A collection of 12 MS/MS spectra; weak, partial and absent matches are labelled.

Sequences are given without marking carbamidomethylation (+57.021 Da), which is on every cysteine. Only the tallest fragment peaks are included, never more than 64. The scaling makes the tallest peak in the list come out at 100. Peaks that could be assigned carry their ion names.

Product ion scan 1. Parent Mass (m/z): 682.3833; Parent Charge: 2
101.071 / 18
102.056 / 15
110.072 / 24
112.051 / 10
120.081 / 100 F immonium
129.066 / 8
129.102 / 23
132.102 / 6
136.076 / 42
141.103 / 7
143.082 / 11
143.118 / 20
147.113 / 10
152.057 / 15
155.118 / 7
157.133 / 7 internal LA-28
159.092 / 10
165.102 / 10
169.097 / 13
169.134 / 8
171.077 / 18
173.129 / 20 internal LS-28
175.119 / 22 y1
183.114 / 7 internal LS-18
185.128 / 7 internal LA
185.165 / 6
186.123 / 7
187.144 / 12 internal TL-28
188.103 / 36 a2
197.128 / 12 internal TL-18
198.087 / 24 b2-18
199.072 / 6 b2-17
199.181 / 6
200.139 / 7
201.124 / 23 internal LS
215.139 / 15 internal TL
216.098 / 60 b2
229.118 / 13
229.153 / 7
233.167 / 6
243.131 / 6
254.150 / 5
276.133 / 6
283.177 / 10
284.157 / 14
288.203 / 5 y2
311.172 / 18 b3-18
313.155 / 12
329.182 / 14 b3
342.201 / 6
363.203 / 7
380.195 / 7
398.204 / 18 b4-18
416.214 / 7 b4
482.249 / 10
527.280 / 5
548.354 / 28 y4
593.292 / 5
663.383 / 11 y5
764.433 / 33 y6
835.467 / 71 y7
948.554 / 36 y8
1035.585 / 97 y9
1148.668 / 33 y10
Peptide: NTLSLATDFIIR 99%
Monoisotopic mass: 1362.7507 Da
Source protein: Pancreatic secretory granule membrane major glycoprotein GP2 (Gp2, Q9D733)
Protein positions: 293-304

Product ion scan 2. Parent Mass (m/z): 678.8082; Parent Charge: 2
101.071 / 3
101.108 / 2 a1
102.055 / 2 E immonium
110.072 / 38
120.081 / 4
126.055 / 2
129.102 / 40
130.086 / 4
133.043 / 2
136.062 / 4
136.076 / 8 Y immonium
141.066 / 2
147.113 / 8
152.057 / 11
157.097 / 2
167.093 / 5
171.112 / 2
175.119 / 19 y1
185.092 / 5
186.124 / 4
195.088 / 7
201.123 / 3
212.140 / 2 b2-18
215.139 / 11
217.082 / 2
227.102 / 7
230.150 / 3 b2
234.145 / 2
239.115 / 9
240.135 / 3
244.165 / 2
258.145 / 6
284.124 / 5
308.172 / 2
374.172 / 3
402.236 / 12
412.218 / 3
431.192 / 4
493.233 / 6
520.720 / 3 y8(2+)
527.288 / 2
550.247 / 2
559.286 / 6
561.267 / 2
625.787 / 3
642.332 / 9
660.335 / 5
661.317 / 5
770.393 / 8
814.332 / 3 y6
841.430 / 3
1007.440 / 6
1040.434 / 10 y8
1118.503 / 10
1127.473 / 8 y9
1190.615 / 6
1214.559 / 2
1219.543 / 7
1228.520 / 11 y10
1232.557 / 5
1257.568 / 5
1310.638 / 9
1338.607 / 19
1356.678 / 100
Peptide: KTSPEYEESMR 90%
Monoisotopic mass: 1355.6027 Da
Source protein: Endoplasmic reticulum resident protein 27 (Erp27, Q9D8U3)
Protein positions: 170-180

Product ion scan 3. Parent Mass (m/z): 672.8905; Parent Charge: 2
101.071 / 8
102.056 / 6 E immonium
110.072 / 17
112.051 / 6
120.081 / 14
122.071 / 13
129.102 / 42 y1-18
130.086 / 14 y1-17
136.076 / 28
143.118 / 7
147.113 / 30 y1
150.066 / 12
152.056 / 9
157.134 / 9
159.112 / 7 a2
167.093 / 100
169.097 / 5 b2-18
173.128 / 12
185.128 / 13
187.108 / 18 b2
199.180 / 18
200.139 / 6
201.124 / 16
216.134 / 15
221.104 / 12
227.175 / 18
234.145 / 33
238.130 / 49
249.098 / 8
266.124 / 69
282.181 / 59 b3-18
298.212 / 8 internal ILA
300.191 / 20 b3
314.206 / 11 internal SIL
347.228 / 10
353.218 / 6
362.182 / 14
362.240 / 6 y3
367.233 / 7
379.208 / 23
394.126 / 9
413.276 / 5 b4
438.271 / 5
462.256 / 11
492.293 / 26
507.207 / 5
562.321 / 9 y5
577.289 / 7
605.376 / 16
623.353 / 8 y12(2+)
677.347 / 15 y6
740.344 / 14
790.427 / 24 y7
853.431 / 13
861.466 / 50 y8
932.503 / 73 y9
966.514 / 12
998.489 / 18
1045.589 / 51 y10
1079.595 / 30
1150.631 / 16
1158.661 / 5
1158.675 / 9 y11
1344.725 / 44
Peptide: VSILAAIDEASKK 95%
Monoisotopic mass: 1343.7660 Da
Source protein: Apolipoprotein A-I (APOA1, P15497)
Protein positions: 249-261

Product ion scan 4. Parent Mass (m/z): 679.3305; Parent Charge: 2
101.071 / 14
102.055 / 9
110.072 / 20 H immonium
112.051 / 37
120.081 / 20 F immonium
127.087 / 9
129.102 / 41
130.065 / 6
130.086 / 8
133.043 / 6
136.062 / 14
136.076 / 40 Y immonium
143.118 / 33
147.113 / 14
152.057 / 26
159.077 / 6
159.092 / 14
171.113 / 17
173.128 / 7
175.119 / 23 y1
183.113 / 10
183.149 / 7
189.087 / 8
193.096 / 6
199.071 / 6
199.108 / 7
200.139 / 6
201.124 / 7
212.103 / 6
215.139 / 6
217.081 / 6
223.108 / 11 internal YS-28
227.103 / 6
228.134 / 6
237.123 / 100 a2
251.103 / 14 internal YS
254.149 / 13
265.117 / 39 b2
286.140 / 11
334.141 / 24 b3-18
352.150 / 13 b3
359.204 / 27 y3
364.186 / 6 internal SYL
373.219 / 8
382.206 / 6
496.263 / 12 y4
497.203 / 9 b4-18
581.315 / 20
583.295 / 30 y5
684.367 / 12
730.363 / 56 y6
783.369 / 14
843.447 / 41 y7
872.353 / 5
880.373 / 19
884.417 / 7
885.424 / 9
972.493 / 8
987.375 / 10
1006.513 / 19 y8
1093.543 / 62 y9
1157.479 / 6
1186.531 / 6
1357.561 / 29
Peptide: TYSYLFSHPSR 99%
Monoisotopic mass: 1356.6463 Da
Source protein: Bile salt-activated lipase (Cel, Q64285)
Protein positions: 433-443

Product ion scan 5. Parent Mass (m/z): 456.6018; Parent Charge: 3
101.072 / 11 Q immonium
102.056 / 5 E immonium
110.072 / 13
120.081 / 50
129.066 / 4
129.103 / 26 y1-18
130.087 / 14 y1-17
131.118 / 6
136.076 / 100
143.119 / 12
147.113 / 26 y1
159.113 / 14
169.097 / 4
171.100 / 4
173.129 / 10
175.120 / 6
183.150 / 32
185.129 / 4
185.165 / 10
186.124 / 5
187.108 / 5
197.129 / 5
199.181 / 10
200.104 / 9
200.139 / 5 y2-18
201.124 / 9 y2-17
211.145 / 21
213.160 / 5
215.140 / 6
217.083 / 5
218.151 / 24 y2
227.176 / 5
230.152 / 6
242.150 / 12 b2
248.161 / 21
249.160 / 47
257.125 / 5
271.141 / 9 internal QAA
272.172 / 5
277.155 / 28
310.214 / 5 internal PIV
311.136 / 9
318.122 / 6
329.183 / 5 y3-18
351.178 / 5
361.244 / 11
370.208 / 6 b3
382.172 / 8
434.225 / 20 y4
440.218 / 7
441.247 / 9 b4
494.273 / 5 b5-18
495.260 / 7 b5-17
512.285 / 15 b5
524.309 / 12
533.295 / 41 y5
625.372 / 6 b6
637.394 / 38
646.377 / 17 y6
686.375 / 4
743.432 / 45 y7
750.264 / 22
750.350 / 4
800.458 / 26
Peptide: LQQAALPIVSEAK 99%
Monoisotopic mass: 1366.7820 Da
Source protein: Chymotrypsinogen B (Ctrb1, Q9CR35)
Protein positions: 173-185

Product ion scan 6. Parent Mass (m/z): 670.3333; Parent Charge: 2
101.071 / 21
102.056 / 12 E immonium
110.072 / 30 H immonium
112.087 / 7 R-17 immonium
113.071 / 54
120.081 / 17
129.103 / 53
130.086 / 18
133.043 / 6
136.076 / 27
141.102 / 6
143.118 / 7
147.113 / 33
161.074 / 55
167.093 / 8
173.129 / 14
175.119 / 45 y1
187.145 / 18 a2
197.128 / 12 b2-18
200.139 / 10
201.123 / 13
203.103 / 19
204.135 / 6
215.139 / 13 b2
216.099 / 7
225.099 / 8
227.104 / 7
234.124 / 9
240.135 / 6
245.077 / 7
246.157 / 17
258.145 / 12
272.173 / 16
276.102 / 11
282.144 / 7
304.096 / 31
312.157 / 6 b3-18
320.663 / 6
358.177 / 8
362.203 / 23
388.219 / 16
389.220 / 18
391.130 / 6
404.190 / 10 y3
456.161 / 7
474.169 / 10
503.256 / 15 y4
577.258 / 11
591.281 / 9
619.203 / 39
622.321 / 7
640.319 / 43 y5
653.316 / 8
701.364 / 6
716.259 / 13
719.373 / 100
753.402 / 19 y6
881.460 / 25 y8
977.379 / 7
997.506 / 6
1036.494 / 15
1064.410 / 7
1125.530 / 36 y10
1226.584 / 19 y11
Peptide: LTDEGAIHVNDR 99%
Monoisotopic mass: 1338.6528 Da
Source protein: SEC24 homolog B, COPII coat complex component (Sec24b, Q80ZX0)
Protein positions: 1110-1121

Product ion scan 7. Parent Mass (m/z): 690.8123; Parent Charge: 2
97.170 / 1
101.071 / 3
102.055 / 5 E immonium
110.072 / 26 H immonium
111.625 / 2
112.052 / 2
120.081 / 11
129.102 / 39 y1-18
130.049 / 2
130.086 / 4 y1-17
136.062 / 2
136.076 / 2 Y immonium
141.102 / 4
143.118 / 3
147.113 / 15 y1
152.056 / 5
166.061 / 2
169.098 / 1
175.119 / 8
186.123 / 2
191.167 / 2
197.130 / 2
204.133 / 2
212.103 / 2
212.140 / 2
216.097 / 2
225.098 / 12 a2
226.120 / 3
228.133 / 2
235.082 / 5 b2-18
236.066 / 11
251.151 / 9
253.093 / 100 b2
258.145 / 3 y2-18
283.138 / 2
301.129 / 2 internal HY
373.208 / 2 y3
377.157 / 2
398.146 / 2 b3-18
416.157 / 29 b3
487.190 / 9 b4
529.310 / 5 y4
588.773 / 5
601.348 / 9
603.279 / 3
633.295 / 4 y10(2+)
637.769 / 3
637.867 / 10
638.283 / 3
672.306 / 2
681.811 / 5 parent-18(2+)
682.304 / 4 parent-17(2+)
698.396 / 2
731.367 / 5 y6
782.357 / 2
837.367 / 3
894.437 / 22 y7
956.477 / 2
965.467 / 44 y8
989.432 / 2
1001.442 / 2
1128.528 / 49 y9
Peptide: DHYAYSDRPEK 99%
Monoisotopic mass: 1379.6106 Da
Source protein: Protein transport protein Sec16A (Sec16a, E9QAT4)
Protein positions: 1318-1328

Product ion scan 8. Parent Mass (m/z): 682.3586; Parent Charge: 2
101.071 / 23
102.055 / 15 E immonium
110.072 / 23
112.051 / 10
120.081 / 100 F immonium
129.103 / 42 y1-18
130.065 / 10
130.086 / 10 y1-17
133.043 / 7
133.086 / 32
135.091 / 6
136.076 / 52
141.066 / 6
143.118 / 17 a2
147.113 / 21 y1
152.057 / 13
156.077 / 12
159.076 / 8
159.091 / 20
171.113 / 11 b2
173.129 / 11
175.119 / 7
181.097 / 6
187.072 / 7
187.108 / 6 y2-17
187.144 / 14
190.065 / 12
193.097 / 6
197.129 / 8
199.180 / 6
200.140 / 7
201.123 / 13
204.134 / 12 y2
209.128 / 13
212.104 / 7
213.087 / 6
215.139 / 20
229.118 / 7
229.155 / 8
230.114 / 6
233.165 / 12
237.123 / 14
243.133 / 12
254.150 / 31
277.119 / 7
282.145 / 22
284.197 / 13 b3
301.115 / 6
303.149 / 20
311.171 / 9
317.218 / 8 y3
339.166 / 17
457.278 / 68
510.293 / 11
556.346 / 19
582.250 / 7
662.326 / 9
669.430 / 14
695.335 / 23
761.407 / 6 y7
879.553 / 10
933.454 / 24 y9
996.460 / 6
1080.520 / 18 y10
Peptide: LGIFGDTEDVLGK 99%
Monoisotopic mass: 1362.7031 Da
Source protein: Sarcoplasmic/endoplasmic reticulum calcium ATPase 3 (Atp2a3, Q64518)
Protein positions: 639-651

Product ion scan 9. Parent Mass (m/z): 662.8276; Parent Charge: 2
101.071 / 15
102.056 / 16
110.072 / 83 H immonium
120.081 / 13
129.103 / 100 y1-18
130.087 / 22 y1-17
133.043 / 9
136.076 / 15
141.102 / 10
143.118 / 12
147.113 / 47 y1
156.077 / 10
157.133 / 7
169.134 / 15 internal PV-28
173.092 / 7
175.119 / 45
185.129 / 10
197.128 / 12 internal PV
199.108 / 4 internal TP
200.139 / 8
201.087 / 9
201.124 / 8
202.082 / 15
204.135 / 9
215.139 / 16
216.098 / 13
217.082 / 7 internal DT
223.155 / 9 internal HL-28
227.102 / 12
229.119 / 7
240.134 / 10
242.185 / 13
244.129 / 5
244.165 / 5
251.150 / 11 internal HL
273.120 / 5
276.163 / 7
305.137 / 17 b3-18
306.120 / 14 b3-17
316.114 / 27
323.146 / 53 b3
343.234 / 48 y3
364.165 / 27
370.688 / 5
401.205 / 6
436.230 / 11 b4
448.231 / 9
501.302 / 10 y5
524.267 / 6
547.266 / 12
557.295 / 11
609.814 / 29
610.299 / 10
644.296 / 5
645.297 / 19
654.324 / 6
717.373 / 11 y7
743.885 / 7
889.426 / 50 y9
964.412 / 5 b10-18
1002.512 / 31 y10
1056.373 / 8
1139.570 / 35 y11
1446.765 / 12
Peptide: ANHLGDTDGTPVK 99%
Monoisotopic mass: 1323.6419 Da
Source protein: TBC1 domain family member 1 (Tbc1d1, Q60949)
Protein positions: 730-742

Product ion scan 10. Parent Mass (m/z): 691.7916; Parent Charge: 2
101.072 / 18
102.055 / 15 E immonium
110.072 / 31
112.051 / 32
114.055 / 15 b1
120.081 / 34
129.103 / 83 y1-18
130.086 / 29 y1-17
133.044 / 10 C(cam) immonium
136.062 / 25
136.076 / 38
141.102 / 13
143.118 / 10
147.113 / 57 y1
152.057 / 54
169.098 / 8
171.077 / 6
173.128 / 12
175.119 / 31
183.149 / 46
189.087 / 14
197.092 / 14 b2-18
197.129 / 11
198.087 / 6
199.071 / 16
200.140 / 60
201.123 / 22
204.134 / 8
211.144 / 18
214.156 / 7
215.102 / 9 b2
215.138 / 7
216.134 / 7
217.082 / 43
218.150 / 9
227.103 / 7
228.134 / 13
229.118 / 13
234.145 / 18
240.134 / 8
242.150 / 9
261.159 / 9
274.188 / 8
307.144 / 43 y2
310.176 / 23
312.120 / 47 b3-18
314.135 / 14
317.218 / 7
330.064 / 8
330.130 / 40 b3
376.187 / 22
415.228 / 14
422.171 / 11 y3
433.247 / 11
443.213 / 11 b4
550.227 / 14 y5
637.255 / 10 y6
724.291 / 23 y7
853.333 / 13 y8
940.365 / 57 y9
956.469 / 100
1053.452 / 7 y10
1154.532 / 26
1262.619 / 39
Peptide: (ac)-ATDISESSGADCK 99%
Monoisotopic mass: 1381.5667 Da
Source protein: Density-regulated protein (Denr, Q9CQJ6)
Protein positions: 2-14

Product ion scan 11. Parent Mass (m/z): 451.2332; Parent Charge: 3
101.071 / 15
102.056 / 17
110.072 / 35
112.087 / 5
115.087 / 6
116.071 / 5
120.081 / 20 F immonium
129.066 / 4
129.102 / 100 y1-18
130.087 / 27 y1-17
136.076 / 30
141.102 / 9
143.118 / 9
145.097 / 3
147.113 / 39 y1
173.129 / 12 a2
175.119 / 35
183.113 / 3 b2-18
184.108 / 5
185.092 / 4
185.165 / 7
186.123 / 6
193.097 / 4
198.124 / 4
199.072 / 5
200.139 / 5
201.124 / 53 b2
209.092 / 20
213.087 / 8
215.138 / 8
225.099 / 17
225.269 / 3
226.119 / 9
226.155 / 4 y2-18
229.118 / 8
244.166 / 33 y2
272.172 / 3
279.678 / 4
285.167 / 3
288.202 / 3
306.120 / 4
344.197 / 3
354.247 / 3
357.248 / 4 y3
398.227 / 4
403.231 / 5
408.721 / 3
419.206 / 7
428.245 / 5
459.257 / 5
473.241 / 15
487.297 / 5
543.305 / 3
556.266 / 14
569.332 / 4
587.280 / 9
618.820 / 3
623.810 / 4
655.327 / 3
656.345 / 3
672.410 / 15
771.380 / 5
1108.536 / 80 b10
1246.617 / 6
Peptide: TVFNLGTM(ox)DLPK 80%

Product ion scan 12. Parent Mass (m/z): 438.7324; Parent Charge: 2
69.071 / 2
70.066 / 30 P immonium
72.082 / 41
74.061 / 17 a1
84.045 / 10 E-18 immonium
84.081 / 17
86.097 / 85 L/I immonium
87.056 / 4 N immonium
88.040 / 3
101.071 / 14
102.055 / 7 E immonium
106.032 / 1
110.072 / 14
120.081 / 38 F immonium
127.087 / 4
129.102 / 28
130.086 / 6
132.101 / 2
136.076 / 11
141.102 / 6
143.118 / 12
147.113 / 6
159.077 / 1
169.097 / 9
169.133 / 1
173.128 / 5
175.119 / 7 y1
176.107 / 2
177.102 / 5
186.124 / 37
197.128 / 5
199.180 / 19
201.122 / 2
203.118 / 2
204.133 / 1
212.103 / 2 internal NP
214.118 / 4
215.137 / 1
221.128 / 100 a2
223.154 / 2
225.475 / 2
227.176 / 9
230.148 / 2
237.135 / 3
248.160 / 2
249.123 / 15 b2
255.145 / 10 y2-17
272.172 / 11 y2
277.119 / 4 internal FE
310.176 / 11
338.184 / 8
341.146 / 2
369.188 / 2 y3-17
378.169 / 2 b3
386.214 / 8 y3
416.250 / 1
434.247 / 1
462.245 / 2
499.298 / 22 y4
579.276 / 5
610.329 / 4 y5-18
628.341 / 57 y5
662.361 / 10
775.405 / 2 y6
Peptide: TFEINPR 99%
Monoisotopic mass: 875.4501 Da
Source protein: Endoplasmin (Hsp90b1, P08113)
Protein positions: 684-690

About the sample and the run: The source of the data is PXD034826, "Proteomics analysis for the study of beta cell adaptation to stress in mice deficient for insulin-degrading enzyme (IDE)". The analysed material came from Mus musculus. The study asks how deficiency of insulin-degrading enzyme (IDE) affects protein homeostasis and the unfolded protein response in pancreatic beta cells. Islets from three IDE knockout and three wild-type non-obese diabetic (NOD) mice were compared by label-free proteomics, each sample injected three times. Protein cleavage by trypsin. The instrument used was timsTOF. Where isotope peaks gave a fragment's charge, it was converted to its singly charged m/z.